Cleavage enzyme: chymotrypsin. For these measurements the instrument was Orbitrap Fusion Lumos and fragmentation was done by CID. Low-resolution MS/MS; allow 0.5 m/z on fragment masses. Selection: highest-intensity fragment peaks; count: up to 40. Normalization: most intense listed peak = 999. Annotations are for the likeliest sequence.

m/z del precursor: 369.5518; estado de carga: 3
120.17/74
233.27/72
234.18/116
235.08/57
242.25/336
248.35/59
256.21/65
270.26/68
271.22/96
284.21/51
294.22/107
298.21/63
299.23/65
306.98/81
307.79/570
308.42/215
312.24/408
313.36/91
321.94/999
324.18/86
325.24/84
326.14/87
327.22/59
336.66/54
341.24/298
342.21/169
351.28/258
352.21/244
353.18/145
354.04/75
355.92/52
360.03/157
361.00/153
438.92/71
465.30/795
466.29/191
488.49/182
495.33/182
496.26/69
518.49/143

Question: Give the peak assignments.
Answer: {"y4": 465.30, "y4++": 233.27, "y5++": 306.98, "y9++": 518.49, "b5": 495.33, "b5++": 248.35, "b6++": 321.94, "b8++": 438.92, "b9++": 488.49, "b9+++": 326.14, "immonium F": 120.17, "y4 M+1": 466.29, "b5 M+1": 496.26}

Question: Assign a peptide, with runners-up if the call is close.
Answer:
  AGRPLFPHVL, 0.99

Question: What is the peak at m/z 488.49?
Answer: The m/z 488.49 peak is b9++, meaning the first 9 residues (AGRPLFPHV), charge 2+.